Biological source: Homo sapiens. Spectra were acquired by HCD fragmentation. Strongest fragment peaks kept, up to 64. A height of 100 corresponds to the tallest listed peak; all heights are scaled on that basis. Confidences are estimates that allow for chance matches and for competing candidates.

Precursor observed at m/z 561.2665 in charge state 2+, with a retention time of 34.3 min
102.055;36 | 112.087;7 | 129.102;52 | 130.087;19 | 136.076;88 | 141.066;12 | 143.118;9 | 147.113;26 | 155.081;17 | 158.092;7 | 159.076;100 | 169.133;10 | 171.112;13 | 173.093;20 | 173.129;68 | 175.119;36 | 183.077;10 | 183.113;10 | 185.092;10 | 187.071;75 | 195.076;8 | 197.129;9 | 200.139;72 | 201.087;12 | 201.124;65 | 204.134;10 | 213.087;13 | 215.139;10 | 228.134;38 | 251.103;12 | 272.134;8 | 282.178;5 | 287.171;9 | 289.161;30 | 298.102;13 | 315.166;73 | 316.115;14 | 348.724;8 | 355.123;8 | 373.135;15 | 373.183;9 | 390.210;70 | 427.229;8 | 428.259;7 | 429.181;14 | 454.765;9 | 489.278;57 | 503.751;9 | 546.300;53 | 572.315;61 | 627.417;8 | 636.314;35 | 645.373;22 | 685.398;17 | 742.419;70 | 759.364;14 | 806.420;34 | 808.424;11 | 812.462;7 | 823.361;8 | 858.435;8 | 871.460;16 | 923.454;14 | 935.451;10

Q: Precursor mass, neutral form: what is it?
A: From (m/z − 1.00728) × 2 we get 1120.518 Da.

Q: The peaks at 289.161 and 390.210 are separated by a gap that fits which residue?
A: Peak-to-peak difference 101.049; matches threonine (T), residue mass 101.048.

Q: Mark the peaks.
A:
* 175.119 = y(1)
* 289.161 = y(3)
* 390.210 = y(4)
* 489.278 = y(5)
* 636.314 = y(6)
* 806.420 = y(8)
* 503.751 = y(10)^2+
* 187.071 = b(2)
* 316.115 = b(3)
* 373.135 = b(4)
* 158.092 = y(1)-17
* 272.134 = y(3)-17
* 373.183 = y(4)-17
* 572.315 = y(6)-64
* 685.398 = y(7)-64
* 742.419 = y(8)-64
* 871.460 = y(9)-64
* 298.102 = b(3)-18
* 355.123 = b(4)-18
* 159.076 = a(2)
* 315.166 = int VTGG
* 102.055 = immonium E
* 112.087 = immonium R-17

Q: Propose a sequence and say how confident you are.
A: DAEGLM(ox)VTGGR [0.99]